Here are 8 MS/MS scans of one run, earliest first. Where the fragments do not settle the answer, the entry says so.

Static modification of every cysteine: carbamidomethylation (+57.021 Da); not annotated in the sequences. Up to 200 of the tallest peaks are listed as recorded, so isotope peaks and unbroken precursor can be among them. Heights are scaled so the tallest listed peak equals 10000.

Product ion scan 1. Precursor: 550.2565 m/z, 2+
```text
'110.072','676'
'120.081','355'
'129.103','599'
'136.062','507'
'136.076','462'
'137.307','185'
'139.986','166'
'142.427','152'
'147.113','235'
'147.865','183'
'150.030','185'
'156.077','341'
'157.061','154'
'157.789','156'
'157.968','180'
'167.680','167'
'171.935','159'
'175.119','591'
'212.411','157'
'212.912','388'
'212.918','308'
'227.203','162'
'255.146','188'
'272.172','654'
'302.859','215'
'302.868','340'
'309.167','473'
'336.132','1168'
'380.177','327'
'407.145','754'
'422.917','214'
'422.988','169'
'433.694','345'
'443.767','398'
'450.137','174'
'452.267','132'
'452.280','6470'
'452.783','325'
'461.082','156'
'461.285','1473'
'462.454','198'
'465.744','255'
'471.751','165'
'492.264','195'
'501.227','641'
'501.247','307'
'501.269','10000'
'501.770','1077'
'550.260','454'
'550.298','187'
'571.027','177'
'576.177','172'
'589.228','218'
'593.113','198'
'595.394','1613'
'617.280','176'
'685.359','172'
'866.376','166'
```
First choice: no reliable match

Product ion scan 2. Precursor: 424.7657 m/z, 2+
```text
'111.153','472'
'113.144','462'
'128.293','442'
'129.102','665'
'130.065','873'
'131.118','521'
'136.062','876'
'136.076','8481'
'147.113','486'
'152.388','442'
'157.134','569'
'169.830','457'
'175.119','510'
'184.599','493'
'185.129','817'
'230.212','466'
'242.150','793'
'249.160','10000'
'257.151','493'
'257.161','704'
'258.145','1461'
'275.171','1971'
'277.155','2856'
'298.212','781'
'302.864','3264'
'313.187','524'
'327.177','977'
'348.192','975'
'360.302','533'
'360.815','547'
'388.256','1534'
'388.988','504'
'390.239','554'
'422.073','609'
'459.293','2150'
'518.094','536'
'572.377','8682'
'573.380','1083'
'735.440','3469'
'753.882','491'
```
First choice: unknown

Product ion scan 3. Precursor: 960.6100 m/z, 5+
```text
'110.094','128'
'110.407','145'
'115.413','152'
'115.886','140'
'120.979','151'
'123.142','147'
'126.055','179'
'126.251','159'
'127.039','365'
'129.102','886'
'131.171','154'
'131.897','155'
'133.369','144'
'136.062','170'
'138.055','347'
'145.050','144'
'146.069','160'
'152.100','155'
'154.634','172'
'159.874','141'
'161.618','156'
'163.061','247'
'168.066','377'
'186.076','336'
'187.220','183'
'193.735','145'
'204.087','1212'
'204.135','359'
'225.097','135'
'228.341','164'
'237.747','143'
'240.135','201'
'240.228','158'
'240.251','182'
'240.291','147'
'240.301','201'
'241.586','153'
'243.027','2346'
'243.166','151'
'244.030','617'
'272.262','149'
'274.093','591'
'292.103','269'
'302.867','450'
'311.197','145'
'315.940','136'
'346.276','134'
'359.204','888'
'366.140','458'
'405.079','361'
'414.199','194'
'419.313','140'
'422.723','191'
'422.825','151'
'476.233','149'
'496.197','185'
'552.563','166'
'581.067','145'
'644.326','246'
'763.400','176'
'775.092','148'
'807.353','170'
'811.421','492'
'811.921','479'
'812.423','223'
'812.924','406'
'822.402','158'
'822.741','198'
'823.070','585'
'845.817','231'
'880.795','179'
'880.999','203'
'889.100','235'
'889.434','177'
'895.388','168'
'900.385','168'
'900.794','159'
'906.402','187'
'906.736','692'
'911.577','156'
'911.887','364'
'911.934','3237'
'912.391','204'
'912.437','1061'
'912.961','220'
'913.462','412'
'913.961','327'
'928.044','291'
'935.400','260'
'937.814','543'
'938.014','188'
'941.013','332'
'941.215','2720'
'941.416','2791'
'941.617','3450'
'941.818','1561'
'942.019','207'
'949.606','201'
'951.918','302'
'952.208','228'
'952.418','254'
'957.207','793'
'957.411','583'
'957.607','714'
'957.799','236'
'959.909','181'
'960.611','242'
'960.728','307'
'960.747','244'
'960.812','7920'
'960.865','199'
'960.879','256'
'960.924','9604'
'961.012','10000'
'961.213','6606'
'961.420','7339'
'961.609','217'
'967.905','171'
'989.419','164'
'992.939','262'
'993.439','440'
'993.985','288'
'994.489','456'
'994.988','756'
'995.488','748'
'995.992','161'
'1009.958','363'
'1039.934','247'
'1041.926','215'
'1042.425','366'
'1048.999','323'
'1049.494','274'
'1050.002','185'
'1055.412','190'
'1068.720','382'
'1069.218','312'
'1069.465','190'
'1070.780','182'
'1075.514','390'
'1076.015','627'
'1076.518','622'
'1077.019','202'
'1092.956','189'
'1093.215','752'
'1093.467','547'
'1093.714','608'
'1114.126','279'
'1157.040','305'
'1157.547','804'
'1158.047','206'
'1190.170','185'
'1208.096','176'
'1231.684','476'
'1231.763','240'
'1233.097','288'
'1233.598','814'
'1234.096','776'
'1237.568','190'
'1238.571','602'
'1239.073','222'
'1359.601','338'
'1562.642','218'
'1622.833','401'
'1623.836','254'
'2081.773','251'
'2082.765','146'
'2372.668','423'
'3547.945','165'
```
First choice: no confident match

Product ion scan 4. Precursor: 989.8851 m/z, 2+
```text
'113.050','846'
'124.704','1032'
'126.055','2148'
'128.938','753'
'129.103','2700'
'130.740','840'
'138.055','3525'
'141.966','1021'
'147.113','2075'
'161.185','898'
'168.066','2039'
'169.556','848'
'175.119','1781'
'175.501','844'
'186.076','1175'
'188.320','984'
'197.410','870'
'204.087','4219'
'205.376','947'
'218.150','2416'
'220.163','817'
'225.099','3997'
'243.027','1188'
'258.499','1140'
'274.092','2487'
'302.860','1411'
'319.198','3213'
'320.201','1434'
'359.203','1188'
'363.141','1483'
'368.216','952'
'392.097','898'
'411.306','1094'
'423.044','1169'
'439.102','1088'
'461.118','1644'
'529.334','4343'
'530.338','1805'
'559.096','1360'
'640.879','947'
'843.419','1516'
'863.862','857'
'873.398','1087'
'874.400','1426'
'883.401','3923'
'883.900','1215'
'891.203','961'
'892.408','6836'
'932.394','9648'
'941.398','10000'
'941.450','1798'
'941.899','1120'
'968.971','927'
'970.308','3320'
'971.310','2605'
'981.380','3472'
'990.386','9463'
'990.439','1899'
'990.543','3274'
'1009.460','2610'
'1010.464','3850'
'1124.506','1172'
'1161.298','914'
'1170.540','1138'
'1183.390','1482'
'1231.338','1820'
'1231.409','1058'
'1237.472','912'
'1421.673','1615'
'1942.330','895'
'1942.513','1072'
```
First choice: unassigned

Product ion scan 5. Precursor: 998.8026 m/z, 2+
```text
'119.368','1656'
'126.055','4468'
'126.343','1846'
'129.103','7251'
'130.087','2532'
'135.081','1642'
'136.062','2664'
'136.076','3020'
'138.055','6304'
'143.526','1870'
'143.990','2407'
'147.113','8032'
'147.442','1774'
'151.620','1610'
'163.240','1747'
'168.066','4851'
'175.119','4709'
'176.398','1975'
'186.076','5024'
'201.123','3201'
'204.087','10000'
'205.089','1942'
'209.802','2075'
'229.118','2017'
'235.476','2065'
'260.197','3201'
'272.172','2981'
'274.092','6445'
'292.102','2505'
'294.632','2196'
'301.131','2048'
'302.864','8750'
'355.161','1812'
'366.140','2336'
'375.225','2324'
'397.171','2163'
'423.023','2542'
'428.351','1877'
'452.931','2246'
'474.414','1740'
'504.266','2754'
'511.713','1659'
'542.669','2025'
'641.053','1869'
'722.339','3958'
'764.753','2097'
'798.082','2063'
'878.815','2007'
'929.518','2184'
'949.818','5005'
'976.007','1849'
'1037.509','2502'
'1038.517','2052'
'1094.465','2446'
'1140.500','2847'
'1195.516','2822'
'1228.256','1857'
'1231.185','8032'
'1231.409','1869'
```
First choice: no peptide assigned

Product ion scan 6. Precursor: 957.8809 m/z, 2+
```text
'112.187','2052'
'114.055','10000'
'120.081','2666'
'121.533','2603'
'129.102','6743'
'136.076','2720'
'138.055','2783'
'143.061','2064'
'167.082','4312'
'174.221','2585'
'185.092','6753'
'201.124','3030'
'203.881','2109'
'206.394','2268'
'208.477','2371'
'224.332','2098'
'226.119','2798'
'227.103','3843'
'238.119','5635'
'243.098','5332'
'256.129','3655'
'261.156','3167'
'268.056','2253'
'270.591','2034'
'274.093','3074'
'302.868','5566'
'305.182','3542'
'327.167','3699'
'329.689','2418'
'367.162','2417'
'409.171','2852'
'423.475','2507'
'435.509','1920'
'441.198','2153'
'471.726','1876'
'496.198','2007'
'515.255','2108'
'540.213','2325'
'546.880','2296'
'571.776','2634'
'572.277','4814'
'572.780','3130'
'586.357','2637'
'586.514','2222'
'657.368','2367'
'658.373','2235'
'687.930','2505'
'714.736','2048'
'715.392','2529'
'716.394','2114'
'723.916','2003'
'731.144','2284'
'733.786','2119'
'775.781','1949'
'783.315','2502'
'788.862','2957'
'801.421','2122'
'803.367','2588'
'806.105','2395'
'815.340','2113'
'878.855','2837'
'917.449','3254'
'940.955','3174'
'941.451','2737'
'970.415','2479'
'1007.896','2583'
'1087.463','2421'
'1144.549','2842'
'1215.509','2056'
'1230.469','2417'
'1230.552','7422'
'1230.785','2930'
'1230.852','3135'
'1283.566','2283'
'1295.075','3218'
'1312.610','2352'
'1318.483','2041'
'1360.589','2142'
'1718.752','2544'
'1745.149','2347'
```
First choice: no confident match

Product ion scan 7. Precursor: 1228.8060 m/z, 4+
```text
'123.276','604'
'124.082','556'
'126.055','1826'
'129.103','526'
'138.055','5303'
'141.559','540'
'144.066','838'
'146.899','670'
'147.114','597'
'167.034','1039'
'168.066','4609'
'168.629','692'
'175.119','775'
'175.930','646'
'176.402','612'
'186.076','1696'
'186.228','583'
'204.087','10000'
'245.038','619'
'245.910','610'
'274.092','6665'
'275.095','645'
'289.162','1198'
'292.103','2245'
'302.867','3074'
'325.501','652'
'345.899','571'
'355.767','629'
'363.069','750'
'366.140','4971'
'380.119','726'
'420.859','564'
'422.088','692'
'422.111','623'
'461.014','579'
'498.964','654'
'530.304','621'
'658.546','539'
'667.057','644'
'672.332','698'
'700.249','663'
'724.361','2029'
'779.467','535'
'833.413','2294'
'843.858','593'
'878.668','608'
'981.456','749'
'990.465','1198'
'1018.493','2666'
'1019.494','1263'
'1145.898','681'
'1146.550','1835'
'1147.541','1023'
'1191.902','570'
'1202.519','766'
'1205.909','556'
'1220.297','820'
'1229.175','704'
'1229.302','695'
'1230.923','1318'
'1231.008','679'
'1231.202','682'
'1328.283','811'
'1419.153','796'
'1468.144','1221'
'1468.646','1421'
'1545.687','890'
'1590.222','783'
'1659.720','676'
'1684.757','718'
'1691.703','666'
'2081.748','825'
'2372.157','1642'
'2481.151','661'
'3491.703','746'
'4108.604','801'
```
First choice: not identified

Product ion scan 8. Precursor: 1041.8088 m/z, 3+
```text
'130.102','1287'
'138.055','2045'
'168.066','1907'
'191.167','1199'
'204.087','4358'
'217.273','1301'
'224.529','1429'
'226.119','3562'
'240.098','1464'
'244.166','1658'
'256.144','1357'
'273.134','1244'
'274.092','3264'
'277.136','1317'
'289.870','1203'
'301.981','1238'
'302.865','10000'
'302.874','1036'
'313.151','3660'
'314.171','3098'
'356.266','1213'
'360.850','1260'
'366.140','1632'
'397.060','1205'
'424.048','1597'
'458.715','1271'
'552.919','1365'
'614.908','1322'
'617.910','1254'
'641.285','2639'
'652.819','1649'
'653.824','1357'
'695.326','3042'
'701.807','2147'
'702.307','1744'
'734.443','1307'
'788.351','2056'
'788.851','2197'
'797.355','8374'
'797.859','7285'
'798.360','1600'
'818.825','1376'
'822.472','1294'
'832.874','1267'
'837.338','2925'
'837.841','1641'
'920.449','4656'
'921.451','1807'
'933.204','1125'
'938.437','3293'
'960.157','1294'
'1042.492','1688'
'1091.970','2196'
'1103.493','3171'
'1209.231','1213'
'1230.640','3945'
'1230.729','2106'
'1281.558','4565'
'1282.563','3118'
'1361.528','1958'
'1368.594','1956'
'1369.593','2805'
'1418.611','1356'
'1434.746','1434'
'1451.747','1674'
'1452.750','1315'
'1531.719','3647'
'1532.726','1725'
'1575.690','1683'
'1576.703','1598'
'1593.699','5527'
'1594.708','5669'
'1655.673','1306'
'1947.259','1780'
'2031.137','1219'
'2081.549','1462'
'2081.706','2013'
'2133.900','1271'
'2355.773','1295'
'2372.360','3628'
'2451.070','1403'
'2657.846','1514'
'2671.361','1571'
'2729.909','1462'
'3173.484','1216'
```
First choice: not identified

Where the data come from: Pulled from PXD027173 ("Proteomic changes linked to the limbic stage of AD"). Sample origin: Homo sapiens. Recorded for this sample: material: brain tissue, entorhinal cortex; clinical group: Alzheimer's disease (Braak stage III-IV); extract: Fe(III)-IMAC phosphopeptide enrichment. The proteins underwent trypsin digestion. Instrument and fragmentation method: Q Exactive HF, HCD.